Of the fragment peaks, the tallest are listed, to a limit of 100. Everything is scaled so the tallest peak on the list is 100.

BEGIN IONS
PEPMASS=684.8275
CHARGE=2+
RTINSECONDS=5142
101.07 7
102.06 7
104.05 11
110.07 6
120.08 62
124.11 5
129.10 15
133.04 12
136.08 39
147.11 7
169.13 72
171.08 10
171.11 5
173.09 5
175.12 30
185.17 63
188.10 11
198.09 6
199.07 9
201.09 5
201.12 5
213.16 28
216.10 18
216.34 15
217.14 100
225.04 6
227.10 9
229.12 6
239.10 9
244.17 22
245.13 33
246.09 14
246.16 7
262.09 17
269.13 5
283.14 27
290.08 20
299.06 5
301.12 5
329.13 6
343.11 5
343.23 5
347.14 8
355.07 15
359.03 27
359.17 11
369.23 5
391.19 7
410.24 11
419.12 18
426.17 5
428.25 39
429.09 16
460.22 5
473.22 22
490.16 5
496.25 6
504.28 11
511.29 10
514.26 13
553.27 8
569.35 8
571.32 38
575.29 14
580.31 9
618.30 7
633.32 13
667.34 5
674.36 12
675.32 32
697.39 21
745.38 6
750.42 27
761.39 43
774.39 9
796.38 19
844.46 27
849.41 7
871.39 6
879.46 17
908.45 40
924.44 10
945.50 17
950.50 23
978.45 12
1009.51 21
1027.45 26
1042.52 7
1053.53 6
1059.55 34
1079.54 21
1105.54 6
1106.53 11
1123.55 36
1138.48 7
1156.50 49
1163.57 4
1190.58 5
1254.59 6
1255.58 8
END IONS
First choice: LVECQYELTDR
Chance of being right: 99%
Mods: none
Elemental formula: C58H93N15O21S
Calculated monoisotopic mass: 1367.6391 Da
Share of listed intensity explained: 20%
Bond coverage: 8 of 10
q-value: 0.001
Order not shown by the fragments: L1-V2, T9-D10
Annotated peaks:
  185.17 a2
  1156.50 y9
  136.08 imm(Y)
  175.12 y1
  213.16 b2
  1027.45 y8
  796.38 y6
  633.32 y5
  978.45 b8
  504.28 y4
  924.44 y7
  1138.48 y9-18
  102.06 imm(E)
  391.19 y3
  101.07 imm(Q)

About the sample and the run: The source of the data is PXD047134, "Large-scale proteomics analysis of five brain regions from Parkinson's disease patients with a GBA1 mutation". Species sampled: Homo sapiens. Sample details: material: brain tissue; clinical group: idiopathic Parkinson's disease. Proteins were proteolysed with trypsin. Fragmentation was carried out by HCD, with Q Exactive HF as the instrument.